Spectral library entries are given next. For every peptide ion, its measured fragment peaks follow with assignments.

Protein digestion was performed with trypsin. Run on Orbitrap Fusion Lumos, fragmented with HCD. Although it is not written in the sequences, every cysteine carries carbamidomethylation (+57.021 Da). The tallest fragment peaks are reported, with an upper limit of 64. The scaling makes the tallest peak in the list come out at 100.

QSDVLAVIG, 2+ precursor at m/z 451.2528
84.045 3 imm(Q-NH3)
84.081 3
86.097 100 imm(L/I)
86.100 2
86.101 2
101.071 2 a1
102.055 1
104.053 2
110.072 3
120.081 15
129.103 4
130.087 2
136.076 3
143.118 2
147.113 2
157.134 1 internal-LA-CO
159.092 1
166.087 1
171.113 2 y2-H2O
173.454 1
175.119 2
185.129 1 internal-LA
185.165 3 internal-VL-CO
189.124 20 y2
199.181 3
213.160 2 internal-VL
216.099 1 b2
217.137 1
219.150 2
228.135 1
258.161 2
272.173 2
279.171 2
284.198 3 internal-VLA
288.204 2
302.136 4 internal-SDV
313.115 1 b3-H2O
313.188 1
331.126 3 b3
373.173 1
385.173 2
399.225 1 internal-DVLA
412.184 2 b4-H2O
412.257 1
413.168 3 b4-NH3
415.220 3 internal-SDVL
430.195 4 b4
468.249 2
486.258 5
501.232 2
515.248 1
525.269 1 b5-H2O
526.253 3 b5-NH3
543.279 3 b5
569.296 1
585.326 2
586.323 2 a6
596.306 5 b6-H2O
597.294 3 b6-NH3
600.301 2
614.316 10 b6
673.405 1
695.374 2 b7-H2O
713.385 2 b7
Estimated confidence: secure, 99%